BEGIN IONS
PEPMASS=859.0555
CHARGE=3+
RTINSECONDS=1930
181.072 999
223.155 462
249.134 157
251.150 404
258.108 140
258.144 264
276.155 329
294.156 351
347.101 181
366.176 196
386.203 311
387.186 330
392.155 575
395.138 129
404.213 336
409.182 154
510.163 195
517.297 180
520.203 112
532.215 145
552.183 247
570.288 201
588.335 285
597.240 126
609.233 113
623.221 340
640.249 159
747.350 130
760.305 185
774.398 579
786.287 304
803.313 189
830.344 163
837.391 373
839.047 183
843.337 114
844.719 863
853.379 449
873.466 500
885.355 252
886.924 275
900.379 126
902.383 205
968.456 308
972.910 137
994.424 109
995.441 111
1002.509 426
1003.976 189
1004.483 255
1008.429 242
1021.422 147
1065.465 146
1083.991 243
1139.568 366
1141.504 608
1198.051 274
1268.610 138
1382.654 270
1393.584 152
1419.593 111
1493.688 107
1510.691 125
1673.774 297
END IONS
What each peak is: y2 276.155, y3 404.213, y4 517.297, y5 588.335, y7 774.398, y8 873.466, y9 1002.509, y10 1139.568, y10^2+ 570.288, y11 1268.610, y12 1382.654, y14 1673.774, y14^2+ 837.391, y15^2+ 886.924, y16^2+ 968.456, y17^2+ 1003.976, y18^2+ 1083.991, y19^2+ 1141.504, y20^2+ 1198.051, b1 181.072, b2 294.156, b3 409.182, b5 640.249, b6 803.313, b7 902.383, y2-H2O 258.144, y3-H2O 386.203, y3-NH3 387.186, y13-NH3 1493.688, y13-NH3^2+ 747.350, b13-NH3^2+ 843.337, b17-NH3^2+ 1021.422, parent-NH3^3+ 853.379, int(QE) 258.108, int(DC[Carbamidomethyl]A) 347.101, int(HEV) 366.176, int(C[Carbamidomethyl]AY) 395.138, int(DC[Carbamidomethyl]AY) 510.163, y17^2+ isotope 1004.483
Leading candidate: [Carbamyl]-HIDC[Carbamidomethyl]AYVYQNEHEVGEAIQEK (very strong)
Modified residues: carbamylation on the N-terminus and carbamidomethylation on C4; Molecular formula: C110H163N31O39S; Monoisotopic mass: 2574.1445 Da; Cleavages seen: 17 of 20; Protein match: Aldo-keto reductase family 1 member B10 (AKR1B10, O60218); Location: 42-62; Species: Homo sapiens; Precursor neutral mass: 2574.145 Da; Order not shown by the fragments: Y8-Q9, G15-E16, E20-K21

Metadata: The sample under study is from Homo sapiens. Deep proteome profiling of two hepatocellular carcinoma cell lines, Hep3B and MHCC97H, for the Chinese Human Proteome Project covering chromosomes 1, 8 and 20. Each cell line lysate was digested and separated into 24 fractions, and each was analysed in two technical replicates. The sample: run type: fraction series; strain: MHCC97H; material: cells; health: hepatocellular carcinoma; method: Q Exactive, data-dependent LC-MS/MS; fraction: fraction 20. The spectra were recorded with HCD fragmentation.